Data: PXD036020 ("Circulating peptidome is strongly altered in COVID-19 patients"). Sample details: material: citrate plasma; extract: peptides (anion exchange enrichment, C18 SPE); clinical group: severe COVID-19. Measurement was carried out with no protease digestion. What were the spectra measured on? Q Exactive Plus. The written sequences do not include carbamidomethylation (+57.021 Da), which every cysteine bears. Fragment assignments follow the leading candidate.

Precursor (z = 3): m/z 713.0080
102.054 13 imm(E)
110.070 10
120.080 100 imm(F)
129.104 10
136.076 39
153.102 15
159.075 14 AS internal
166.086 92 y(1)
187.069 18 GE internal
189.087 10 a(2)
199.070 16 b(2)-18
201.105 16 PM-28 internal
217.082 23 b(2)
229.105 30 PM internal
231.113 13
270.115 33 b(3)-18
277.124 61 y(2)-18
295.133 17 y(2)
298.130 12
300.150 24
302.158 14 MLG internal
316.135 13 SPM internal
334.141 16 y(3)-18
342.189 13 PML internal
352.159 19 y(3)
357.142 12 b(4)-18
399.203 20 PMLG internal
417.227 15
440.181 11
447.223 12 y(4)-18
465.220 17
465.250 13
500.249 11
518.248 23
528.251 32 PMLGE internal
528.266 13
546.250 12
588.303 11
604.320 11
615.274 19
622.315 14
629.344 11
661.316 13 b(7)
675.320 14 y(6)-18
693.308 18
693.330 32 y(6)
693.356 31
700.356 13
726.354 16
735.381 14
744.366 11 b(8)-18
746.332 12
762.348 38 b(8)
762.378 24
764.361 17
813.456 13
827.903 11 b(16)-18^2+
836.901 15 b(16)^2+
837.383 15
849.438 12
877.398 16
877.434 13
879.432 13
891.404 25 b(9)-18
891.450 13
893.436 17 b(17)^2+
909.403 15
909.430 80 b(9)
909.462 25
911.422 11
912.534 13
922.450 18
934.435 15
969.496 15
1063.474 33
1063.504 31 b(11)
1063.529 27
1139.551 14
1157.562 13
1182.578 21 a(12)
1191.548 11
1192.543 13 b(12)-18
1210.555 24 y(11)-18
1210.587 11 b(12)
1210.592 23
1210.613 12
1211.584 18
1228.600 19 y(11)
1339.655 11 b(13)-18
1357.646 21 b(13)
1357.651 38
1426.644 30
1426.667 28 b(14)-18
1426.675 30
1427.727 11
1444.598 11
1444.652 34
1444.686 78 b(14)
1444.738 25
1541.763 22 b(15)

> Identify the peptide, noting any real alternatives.
DTASTGKTFPGFFSPMLGEF, 0.99

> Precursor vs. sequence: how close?
+6.9 ppm, based on a calculated m/z of 713.0031.

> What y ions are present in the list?
y1, y2, y3, y6 and y11.

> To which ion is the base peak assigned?
The ion observed at m/z 120.080 is imm(F). It represents the immonium ion of phenylalanine.

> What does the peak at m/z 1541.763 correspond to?
The peak at m/z 1541.763 belongs to b(15), i.e. the first 15 residues (DTASTGKTFPGFFSP), charge 1+.